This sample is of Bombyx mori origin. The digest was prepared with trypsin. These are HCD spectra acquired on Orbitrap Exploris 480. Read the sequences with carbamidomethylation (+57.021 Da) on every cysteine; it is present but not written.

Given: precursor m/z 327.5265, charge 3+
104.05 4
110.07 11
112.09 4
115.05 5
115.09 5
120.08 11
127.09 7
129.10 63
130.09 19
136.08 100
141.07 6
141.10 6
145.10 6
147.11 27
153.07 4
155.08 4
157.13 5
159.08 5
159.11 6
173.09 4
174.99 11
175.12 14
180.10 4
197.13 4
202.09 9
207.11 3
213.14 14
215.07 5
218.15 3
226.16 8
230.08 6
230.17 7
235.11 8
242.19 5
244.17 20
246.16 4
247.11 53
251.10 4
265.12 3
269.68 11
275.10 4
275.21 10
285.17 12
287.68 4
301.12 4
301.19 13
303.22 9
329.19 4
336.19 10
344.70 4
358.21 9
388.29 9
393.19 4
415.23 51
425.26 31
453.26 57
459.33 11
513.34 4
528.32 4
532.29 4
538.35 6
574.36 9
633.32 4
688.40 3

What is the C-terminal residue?
Lysine, written K.

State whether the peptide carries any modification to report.
No, none to report.

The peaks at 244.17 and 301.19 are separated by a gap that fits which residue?
The two peaks differ by 57.02; this matches glycine (G), residue mass 57.02.

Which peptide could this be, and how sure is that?
1. GARPAIGGGPK (confidence 99%)

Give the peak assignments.
112.09,Imm-R-NH3
129.10,y1-H2O
130.09,y1-NH3
147.11,y1
226.16,y2-H2O
244.17,y2
285.17,b3
301.19,y3
358.21,y4
415.23,y5
425.26,a5
453.26,b5
528.32,y6

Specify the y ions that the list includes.
y1, y2, y3, y4, y5 and y6.

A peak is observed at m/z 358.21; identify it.
It is y4 at m/z 358.21: the last 4 residues (GGPK), charge 1+.